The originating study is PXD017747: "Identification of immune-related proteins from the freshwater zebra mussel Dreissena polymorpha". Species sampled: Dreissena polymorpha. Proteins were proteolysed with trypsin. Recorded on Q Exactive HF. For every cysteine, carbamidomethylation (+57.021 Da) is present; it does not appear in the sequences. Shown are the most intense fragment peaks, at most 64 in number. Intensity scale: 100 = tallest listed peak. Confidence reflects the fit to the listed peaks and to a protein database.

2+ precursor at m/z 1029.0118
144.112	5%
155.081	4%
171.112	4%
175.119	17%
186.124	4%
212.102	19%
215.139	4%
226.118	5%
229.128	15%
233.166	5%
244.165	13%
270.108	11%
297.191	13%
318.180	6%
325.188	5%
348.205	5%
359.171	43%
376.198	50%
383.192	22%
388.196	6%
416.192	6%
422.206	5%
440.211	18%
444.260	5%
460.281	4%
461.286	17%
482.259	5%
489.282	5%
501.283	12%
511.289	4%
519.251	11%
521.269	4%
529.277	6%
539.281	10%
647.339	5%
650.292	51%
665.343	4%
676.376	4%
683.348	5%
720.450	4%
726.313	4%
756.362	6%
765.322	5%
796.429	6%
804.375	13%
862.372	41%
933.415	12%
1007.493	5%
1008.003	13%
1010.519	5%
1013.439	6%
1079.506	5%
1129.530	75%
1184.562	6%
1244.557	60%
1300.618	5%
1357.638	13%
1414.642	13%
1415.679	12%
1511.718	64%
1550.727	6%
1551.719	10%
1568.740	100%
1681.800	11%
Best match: K(+43.01)GFIGPGIDVPAPDMGTGER (prob. 90%)
Modifications: carbamylation on K1; Formula: C89H141N25O29S; Calculated mass: 2056.0048 Da; Share of listed intensity explained: 75%; Cleavages seen: 13 of 19; Source protein: glutamate dehydrogenase [NAD(P)(+)] (DPMN_024306, A0A9D4LPJ0); Species: Dreissena polymorpha; Measured neutral mass: 2056.009 Da; Order taken from the database: K1-G2, P6-G7, V10-P11, G16-E19
Ions assigned:
144.112	5% <a1>
155.081	4% <GP internal>
171.112	4% <IG internal>
175.119	17% <y1>
186.124	4% <?>
212.102	19% <b2-17>
215.139	4% <?>
226.118	5% <?>
229.128	15% <b2>
233.166	5% <?>
244.165	13% <?>
270.108	11% <?>
297.191	13% <?>
318.180	6% <GFI internal>
325.188	5% <IGPG internal>
348.205	5% <a3>
359.171	43% <b3-17>
376.198	50% <b3>
383.192	22% <PGID internal>
388.196	6% <?>
416.192	6% <?>
422.206	5% <?>
440.211	18% <?>
444.260	5% <?>
460.281	4% <?>
461.286	17% <a4>
482.259	5% <PGIDV internal>
489.282	5% <b4>
501.283	12% <?>
511.289	4% <?>
519.251	11% <y5>
521.269	4% <?>
529.277	6% <b5-17>
539.281	10% <?>
647.339	5% <?>
650.292	51% <y6>
665.343	4% <?>
676.376	4% <?>
683.348	5% <b7-17>
720.450	4% <?>
726.313	4% <?>
756.362	6% <y15^2>
765.322	5% <y7>
796.429	6% <b8-17>
804.375	13% <?>
862.372	41% <y8>
933.415	12% <y9>
1007.493	5% <?>
1008.003	13% <?>
1010.519	5% <?>
1013.439	6% <y10-17>
1079.506	5% <?>
1129.530	75% <y11>
1184.562	6% <?>
1244.557	60% <y12>
1300.618	5% <?>
1357.638	13% <y13>
1414.642	13% <?>
1415.679	12% <?>
1511.718	64% <y15>
1550.727	6% <y16-18>
1551.719	10% <y16-17>
1568.740	100% <y16>
1681.800	11% <?>